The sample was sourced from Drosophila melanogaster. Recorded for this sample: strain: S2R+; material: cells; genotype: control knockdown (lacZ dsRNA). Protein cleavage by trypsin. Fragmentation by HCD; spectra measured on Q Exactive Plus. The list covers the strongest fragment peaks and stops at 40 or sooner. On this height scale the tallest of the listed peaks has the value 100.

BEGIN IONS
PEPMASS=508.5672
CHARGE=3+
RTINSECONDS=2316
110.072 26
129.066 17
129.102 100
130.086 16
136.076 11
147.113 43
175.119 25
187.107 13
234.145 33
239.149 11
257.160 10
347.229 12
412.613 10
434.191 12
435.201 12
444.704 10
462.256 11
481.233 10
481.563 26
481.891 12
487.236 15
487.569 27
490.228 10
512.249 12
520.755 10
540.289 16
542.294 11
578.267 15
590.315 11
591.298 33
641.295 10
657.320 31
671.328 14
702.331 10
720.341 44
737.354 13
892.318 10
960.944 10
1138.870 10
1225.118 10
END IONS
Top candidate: KQAVDDM[Oxidation]EEDISK
Reliability: near certain, 99%
Other candidates: n/a
Mods: oxidation on M7
Precursor mass error: -1.5 ppm
Bonds covered: 9 of 12
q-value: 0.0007
Source protein: Structural maintenance of chromosomes protein (SMC1, Q9VCD8)
Precursor neutral mass: 1522.680 Da
Order not shown by the fragments: K1-Q2, A3-D5
Peak annotations: 129.102 is y1-H2O+; 130.086 is y1-NH3+; 147.113 is y1+; 234.145 is y2+; 239.149 is b2-H2O+; 257.160 is b2+; 347.229 is y3+; 434.191 is y7++; 462.256 is y4+; 487.236 is prec-CH4SO+++; 487.569 is prec-CH4SO+++ M+1; 542.294 is b5+; 591.298 is y5+; 657.320 is b6+; 702.331 is y6-H2O+; 720.341 is y6+